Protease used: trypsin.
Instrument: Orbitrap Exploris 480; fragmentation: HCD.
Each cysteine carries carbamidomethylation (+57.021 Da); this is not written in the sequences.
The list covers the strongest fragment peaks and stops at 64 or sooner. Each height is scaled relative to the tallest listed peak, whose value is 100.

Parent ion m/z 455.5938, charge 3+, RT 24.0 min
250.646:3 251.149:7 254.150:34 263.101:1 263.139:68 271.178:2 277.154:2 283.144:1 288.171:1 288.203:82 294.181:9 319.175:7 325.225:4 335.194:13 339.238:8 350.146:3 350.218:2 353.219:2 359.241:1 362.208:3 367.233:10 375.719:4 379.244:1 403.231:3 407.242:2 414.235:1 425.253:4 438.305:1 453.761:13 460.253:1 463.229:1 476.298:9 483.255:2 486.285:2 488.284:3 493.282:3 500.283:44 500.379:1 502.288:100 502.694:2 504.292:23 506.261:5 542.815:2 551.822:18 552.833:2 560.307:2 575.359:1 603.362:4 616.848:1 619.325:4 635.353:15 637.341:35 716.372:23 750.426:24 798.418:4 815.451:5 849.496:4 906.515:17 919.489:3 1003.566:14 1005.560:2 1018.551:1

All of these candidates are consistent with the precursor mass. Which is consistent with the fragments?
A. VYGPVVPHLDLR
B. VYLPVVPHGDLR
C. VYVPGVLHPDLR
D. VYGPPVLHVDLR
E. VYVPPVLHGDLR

The peptide is VYVPGVLHPDLR (C).

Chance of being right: 0.99
Ions assigned: y4++ at 250.65 | int LH at 251.15 | int VPG at 254.15 | b2 at 263.14 | y2-NH3 at 271.18 | y2 at 288.20 | y5++ at 319.18 | y9+++ at 335.19 | int HPD at 350.15 | int VLH at 350.22 | int VPGV at 353.22 | b3 at 362.21 | int PGVL at 367.23 | y6++ at 375.72 | y3 at 403.23 | int GVLH at 407.24 | y7++ at 425.25 | y8++ at 453.76 | int LHPD at 463.23 | y4-NH3 at 483.26 | y9-H2O++ at 493.28 | y4 at 500.28 | y9++ at 502.29 | int PGVLH at 504.29 | y10-H2O++ at 542.82 | y10++ at 551.82 | y5 at 637.34 | y6 at 750.43 | y7 at 849.50 | y8 at 906.52 | y9 at 1003.57